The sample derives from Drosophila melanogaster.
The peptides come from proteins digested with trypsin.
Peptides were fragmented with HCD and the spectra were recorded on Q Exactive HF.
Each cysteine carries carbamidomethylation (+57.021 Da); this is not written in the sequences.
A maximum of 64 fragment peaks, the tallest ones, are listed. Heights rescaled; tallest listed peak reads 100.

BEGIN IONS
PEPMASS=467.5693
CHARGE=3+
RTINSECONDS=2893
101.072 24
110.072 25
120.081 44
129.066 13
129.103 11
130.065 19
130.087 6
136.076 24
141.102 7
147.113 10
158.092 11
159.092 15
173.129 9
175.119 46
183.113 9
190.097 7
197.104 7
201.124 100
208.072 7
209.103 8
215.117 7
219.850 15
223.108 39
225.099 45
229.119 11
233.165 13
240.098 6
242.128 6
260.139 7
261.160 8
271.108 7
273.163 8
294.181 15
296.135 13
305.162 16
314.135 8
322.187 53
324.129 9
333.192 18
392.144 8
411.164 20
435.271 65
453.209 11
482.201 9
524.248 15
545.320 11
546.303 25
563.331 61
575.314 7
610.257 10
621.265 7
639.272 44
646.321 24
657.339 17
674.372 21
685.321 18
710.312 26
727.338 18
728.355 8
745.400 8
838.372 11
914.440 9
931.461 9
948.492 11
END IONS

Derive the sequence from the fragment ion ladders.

Precursor record: m/z 467.5693 | charge 3+ | neutral mass 1399.686 Da.

We read the y series from the C-terminus, starting from water plus a proton (19.018):
y1 175.119: +156.101 = R
y2 322.187: +147.068 = F
y3 435.271: +113.084 = L/I
y4 563.331: +128.060 = Q
y ion 948.492: +385.161 = a gap, not read here
Subtracting the last y ion from MH+: 452.20 = a gap, not read here

b ladder as read from the N-terminus, with a proton (1.007) as the base:
b2 229.119: +228.112 = a gap that fits D + L/I, or E + V, or M + P (order open)
b4 453.209: +224.090 = a gap that fits H + S (order open)
b5 524.248: +71.039 = A
b6 639.272: +115.024 = D
b7 710.312: +71.040 = A
b8 838.372: +128.060 = Q

These singly charged ions give only part of the sequence: [228.112 Da][224.090 Da]ADAQQLFR. I and L are not distinguished.

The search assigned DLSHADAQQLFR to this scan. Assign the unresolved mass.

Gap 228.112 -> DL (228.111)
Gap 224.090 -> SH (224.091)
The peptide's calculated mass is 1399.684 Da.

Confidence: 99%
Peak assignments: 101.072 -> imm(Q), 110.072 -> imm(H), 120.081 -> imm(F), 158.092 -> y1-17, 175.119 -> y1, 197.104 -> internal-SH-28, 201.124 -> a2, 209.103 -> internal-HA, 225.099 -> internal-SH, 229.119 -> b2, 233.165 -> internal-LF-28, 261.160 -> internal-LF, 296.135 -> internal-SHA, 305.162 -> y2-17, 322.187 -> y2, 324.129 -> internal-HAD, 411.164 -> internal-SHAD, 435.271 -> y3, 453.209 -> b4, 524.248 -> b5, 545.320 -> y4-18, 546.303 -> y4-17, 563.331 -> y4, 621.265 -> b6-18, 639.272 -> b6, 710.312 -> b7, 745.400 -> y6-17, 838.372 -> b8, 931.461 -> y8-17, 948.492 -> y8